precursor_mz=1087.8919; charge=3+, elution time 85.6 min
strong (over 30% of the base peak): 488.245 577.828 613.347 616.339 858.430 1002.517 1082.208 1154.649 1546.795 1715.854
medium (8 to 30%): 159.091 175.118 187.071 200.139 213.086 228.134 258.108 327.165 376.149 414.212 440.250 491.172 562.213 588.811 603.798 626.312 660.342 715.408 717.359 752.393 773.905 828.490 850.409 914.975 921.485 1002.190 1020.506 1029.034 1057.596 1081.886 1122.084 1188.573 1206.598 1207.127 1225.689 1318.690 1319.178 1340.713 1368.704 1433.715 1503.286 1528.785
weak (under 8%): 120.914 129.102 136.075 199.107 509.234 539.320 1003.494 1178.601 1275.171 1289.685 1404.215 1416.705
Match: EGAPTAVSHGLWLNIPDYDAPTQLVKPSER
Confidence: 0.99
Calculated mass: 3260.6466 Da; Mass error: +2.2 ppm; Intensity explained: 84%; Bond coverage: 19 of 29; Protein: UDP-arabinopyranose mutase (AXG93_3217s1280, A0A176VXV8); Location: 162-191; Species: Marchantia polymorpha
Identified fragments:
136.075 → imm(Y)
159.091 → imm(W)
175.118 → y(1)+
187.071 → b(2)+
199.107 → int(PT)
200.139 → int(LN-CO)
213.086 → int(PD)
228.134 → int(LN)
258.108 → b(3)+
327.165 → int(PTQ)
376.149 → int(PDY)
414.212 → int(WLN)
440.250 → int(PTQL)
488.245 → y(4)+
509.234 → b(6)-H2O+
539.320 → int(PTQLV)
562.213 → int(PDYDA)
577.828 → y(10)++
603.798 → b(12)++
613.347 → y(11)++
616.339 → y(5)+
626.312 → b(7)+
660.342 → b(13)++
715.408 → y(6)+
717.359 → b(14)++
752.393 → y(13)++
773.905 → b(15)++
828.490 → y(7)+
850.409 → b(9)+
858.430 → y(15)++
914.975 → y(16)++
1002.190 → y(27)+++
1002.517 → y(27)+++ iso1
1020.506 → b(11)+
1057.596 → y(9)+
1081.886 → parent-H2O+++
1082.208 → parent-NH3+++
1154.649 → y(10)+
1188.573 → b(12)-H2O+
1206.598 → b(12)+
1225.689 → y(11)+
1340.713 → y(12)+
1433.715 → b(14)+
1528.785 → b(15)-H2O+
1546.795 → b(15)+
1715.854 → y(15)+

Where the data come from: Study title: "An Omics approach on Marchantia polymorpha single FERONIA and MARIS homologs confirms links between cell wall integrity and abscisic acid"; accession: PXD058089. Derived from Marchantia polymorpha. Experimental condition: run type: fraction series; material: thallus with rhizoids; pooled conditions: Tak-1, Tak-2, Mpfer-1, Mpmri-1; extract: strong cation exchange fractionation; fraction: SCX fraction 8. Peptides were produced with trypsin as the protease. MS/MS on Q Exactive Plus, fragmentation by HCD.